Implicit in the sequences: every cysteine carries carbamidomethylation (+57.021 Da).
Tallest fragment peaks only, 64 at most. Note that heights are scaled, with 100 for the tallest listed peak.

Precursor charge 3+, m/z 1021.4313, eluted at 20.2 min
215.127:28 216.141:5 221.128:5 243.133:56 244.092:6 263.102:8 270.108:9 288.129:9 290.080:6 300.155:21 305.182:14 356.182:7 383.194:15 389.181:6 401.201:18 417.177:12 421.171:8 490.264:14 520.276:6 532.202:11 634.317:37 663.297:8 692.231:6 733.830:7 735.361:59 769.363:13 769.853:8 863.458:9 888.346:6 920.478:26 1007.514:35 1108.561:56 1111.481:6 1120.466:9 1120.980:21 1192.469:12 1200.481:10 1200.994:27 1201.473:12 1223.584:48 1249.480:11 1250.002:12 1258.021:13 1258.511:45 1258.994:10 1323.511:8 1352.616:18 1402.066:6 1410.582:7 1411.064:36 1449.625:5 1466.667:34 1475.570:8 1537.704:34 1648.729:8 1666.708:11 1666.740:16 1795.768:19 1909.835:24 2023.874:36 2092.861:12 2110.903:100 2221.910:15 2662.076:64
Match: IEGTFDCESNNEEANEDTSGKTGSGQGTK
Confidence in the match: 99%
Modified residues: only the fixed ones; Chemical formula: C120H188N36O56S; Matched intensity: 73%; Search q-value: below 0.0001; Organism: Sordaria macrospora; Order taken from the database: I1-E2, G23-S24, G25-Q26, G27-K29
Peak annotations:
| m/z | ion |
|---|---|
| 243.133 | b2 |
| 244.092 | int(NE) |
| 263.102 | int(FD) |
| 290.080 | int(CE) |
| 300.155 | b3 |
| 305.182 | y3 |
| 383.194 | b4-H2O |
| 401.201 | b4 |
| 421.171 | int(GTFD) |
| 490.264 | y5 |
| 634.317 | y7 |
| 663.297 | b6 |
| 733.830 | y15²⁺ |
| 735.361 | y8 |
| 769.363 | y16²⁺ |
| 863.458 | y9 |
| 920.478 | y10 |
| 1007.514 | y11 |
| 1108.561 | y12 |
| 1111.481 | y22-H2O²⁺ |
| 1120.466 | y22²⁺ |
| 1200.481 | y23²⁺ |
| 1223.584 | y13 |
| 1249.480 | b11-H2O |
| 1258.021 | y24²⁺ |
| 1352.616 | y14 |
| 1402.066 | y27-NH3²⁺ |
| 1410.582 | y27²⁺ |
| 1449.625 | y15-NH3 |
| 1466.667 | y15 |
| 1537.704 | y16 |
| 1648.729 | y17-H2O |
| 1666.740 | y17 |
| 1795.768 | y18 |
| 1909.835 | y19 |
| 2023.874 | y20 |
| 2110.903 | y21 |
| 2221.910 | y22-H2O |
| 2662.076 | y25 |

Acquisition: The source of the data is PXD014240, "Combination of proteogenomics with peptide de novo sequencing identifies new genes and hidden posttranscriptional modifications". Sample source (organism): Sordaria macrospora. Enzyme: trypsin.